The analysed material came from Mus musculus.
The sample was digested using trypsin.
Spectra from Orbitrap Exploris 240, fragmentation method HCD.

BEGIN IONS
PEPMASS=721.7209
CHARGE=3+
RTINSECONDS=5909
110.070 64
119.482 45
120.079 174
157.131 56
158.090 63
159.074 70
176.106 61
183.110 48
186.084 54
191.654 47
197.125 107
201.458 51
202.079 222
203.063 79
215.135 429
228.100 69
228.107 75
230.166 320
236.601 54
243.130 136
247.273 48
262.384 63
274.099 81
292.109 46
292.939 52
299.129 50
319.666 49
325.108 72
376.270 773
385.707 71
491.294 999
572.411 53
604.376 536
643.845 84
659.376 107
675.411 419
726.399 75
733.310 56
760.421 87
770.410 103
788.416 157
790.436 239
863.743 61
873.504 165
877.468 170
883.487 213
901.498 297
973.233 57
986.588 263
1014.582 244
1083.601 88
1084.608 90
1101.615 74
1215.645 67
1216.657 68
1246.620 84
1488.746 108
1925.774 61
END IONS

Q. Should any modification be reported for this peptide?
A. Yes. Modification list: a TMT 6/10/11-plex tag on K17.

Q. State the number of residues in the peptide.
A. 17 residues long.

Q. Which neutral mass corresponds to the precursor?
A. (m/z − 1.00728) × 3 = 2162.141 Da.

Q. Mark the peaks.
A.
y1 +K[TMT6plex]: 376.270
y2 +D: 491.294
y3 +L: 604.376
y4 +A: 675.411
y5 +D: 790.436
y6 +S: 877.468
b2 +EI: 243.130
b5 +FLR: 659.376
b6 +E: 788.416
b7 +L: 901.498
b8 +I: 1014.582
b9 +S: 1101.615
b10 +N: 1215.645
b11++ +A: 643.845
b13 +SD: 1488.746
b6-H2O: 770.410
b6-H2O++: 385.707
b7-H2O: 883.487
b9-H2O: 1083.601
a2: 215.135
a6: 760.421
a7: 873.504
a8: 986.588
int NA-CO: 158.090
int AS: 159.074
int NA: 186.084
int SN: 202.079
int SD: 203.063
int ASD: 274.099
immonium F: 120.079
whole tag: 230.166
b9-H2O isotope: 1084.608
b10 isotope: 1216.657

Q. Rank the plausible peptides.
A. EIFLRELISNASDALDK[TMT6plex]
ID confidence: very high

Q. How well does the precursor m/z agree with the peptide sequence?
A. Expected m/z 721.7335; deviation -17.4 ppm.

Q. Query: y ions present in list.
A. y1, y2, y3, y4, y5 and y6.

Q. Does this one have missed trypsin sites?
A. Missed sites: 1, after R5.